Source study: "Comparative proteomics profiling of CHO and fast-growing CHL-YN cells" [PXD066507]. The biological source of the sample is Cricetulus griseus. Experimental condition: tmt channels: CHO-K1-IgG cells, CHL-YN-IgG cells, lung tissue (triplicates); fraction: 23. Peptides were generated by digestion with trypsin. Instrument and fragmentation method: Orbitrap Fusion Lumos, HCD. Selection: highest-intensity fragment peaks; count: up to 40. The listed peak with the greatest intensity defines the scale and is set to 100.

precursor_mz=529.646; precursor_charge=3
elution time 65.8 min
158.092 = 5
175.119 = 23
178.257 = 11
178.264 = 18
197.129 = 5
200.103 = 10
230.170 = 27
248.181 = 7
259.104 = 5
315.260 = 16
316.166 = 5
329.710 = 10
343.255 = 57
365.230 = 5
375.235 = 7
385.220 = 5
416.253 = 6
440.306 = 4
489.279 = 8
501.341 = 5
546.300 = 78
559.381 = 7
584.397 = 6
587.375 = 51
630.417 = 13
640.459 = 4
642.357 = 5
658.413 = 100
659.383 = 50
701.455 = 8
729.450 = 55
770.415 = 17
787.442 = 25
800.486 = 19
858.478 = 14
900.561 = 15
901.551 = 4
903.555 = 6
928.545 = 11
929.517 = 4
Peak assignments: 158.092 -> y1-NH3, 175.119 -> y1, 200.103 -> int. AQ, 230.170 -> whole tag, 259.104 -> int. GNS, 315.260 -> a1, 316.166 -> int. PFA, 343.255 -> b1, 375.235 -> y3, 385.220 -> y7-H2O++, 440.306 -> b2, 489.279 -> y4, 546.300 -> y5, 559.381 -> a3, 587.375 -> b3, 630.417 -> a4, 642.357 -> y6-NH3, 658.413 -> b4, 659.383 -> y6, 701.455 -> a5, 729.450 -> b5, 770.415 -> y7-NH3, 787.442 -> y7, 800.486 -> b6, 858.478 -> y8, 928.545 -> b7, 929.517 -> y9
Putative peptide: (tmt)-LPFAAAQIGNSIR - 99%
Modified residues: a TMT 6/10/11-plex tag on the N-terminus
Calculated monoisotopic mass: 1585.9143 Da
Intensity explained: 86%
Bonds covered: 11 of 12
From protein: Glycine--tRNA ligase (Gars1, A0A8C2MND6)
Position in protein: 315-327
Organism: Cricetulus griseus
Measured neutral mass: 1585.916 Da
Residues the ladder does not order: S11-I12